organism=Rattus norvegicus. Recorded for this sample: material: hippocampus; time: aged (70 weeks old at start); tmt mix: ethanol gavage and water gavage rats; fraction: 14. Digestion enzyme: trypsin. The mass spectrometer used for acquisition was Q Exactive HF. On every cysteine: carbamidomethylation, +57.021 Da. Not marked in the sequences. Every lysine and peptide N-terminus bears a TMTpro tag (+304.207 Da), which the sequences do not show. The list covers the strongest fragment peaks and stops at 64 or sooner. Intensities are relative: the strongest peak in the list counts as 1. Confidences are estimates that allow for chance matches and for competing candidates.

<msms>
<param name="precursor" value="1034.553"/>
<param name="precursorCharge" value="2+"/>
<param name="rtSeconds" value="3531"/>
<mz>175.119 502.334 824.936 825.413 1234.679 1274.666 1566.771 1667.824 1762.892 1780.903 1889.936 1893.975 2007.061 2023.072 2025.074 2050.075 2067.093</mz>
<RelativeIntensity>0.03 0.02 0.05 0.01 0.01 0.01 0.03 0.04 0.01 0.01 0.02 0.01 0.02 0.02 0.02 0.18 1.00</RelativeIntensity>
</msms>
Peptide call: DREELAQQYETILR
Probability correct: 0.99
Modifications: only the fixed ones
Formula: C83[13C]7H147N23[15N]2O30
Explained intensity: 16%
Backbone bonds with an ion: 7 of 13
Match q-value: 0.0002
Source protein: Synaptic vesicle glycoprotein 2A (Sv2a, Q02563)
Residues: 144-157
Species: Rattus norvegicus
Observed mass: 2067.091 Da
Ions assigned: 175.119 -> y1 | 502.334 -> y4 | 1234.679 -> y10 | 824.936 -> y13++ | 1274.666 -> b8 | 1566.771 -> b10 | 1667.824 -> b11 | 1780.903 -> b12 | 1893.975 -> b13 | 825.413 -> b11-H2O++ | 1762.892 -> b12-H2O